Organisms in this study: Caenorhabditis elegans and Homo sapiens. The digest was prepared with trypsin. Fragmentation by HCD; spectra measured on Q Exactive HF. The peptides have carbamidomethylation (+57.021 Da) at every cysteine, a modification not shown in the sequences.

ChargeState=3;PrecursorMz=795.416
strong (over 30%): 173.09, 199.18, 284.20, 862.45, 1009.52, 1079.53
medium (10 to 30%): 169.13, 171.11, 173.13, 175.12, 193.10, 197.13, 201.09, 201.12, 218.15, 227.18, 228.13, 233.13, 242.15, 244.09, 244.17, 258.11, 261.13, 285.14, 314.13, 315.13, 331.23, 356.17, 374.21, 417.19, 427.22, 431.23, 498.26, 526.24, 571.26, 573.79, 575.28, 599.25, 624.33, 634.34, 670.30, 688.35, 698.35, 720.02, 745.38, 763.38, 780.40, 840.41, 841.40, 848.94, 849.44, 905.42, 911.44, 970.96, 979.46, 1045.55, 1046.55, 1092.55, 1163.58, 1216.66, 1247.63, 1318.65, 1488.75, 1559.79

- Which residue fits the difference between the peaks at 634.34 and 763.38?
  For a gap of 129.04, the match is glutamate (E), with residue mass 129.04.

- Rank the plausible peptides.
  - LLGADAFHAGLATHFVESSELAK (99%)

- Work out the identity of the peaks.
  171.11 int. LG, 173.09 int. AT, 199.18 a2, 201.12 y2-NH3, 218.15 y2, 227.18 b2, 242.15 int. LGA, 244.09 int. GAD, 258.11 int. ADA, 284.20 b3, 285.14 int. FH, 315.13 int. GADA, 331.23 y3, 356.17 int. AFH, 573.79 y10++, 634.34 y6, 720.02 y21+++, 745.38 y7-H2O, 763.38 y7, 780.40 y15++, 848.94 y16++, 849.44 y16++ M+1, 862.45 y8, 1009.52 y9, 1079.53 y21++, 1247.63 y11, 1318.65 y12, 1488.75 y14, 1559.79 y15